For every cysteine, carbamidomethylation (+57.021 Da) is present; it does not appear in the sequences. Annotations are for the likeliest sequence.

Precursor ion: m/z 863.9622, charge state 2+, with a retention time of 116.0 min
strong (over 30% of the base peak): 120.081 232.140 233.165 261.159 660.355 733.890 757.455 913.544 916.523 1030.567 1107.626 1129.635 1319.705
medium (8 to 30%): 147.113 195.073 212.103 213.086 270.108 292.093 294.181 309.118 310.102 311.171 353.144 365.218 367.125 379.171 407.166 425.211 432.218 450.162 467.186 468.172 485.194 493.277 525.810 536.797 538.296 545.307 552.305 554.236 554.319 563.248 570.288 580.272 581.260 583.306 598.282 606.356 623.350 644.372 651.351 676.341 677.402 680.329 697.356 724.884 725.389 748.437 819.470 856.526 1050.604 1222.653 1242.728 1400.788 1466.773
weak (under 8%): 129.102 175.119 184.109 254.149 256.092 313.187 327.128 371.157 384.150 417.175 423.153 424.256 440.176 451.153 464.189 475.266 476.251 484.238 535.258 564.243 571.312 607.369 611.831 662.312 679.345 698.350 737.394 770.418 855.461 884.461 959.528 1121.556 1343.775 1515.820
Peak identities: y1+ +K at 147.113; y2+ +F at 294.181; y3+ +A at 365.218; y4+ +Q at 493.277; y5+ +I at 606.356; y6+ +A at 677.402; y7+ +A at 748.437; y8+ +A at 819.470; y9+ +P at 916.523; y10+ +N at 1030.567; y11+ +V at 1129.635; y12+ +L at 1242.728; y13+ +T at 1343.775; y14+ +G at 1400.788; y15+ +D at 1515.820; b2+ +NP at 212.103; b3+ +D at 327.128; b4+ +G at 384.150; b5+ +T at 485.194; b6+ +L at 598.282; b7+ +V at 697.356; b12+ at 1121.556; y1-H2O+ at 129.102; y4-H2O+ at 475.266; y4-NH3+ at 476.251; b2-NH3+ at 195.073; b3-H2O+ at 309.118; b3-NH3+ at 310.102; b4-NH3+ at 367.125; b5-H2O+ at 467.186; b5-NH3+ at 468.172; b6-H2O+ at 580.272; b6-NH3+ at 581.260; b7-H2O+ at 679.345; b7-NH3+ at 680.329; a2+ at 184.109; a6+ at 570.288; int PDG at 270.108; int VNP at 311.171; int AIQ at 313.187; int PDGT at 371.157; int LVNP at 424.256; int PDGTL at 484.238; int PDGTLV at 583.306; Imm-F at 120.081
ID: NPDGTLVNPAAAIQAFK (0.99)
PTMs: none
Chemical formula: C77H123N21O24
Calculated monoisotopic mass: 1725.9050 Da
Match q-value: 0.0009
Source protein: Uncharacterized protein (CHLRE_10g447300v5, A8HZC5)
Position in protein: 108-124
Organism: Chlamydomonas reinhardtii
Order not fixed by the main ion series: N1-P2
Another precursor seems to contribute: FIFPDGHGVIVLAEGR (2+, m/z 863.97): y1+ at 175.119; y2+ at 232.140; b2+ at 261.159; y4+ at 432.218; y5+ at 545.307; y6+ at 644.372; y7+ at 757.455; y8+ at 856.526; y9+ at 913.544; y10+ at 1050.604; y11+ at 1107.626; y12+ at 1222.653; y13+ at 1319.705; y14+ at 1466.773

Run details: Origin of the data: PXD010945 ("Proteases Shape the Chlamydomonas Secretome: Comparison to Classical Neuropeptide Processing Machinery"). The origin of the sample is Chlamydomonas reinhardtii. Sample details: material: soluble secretome of mating gametes; extract: SDS-PAGE gel slice, tryptic digest. The sample was digested using trypsin. Instrument = Orbitrap Fusion.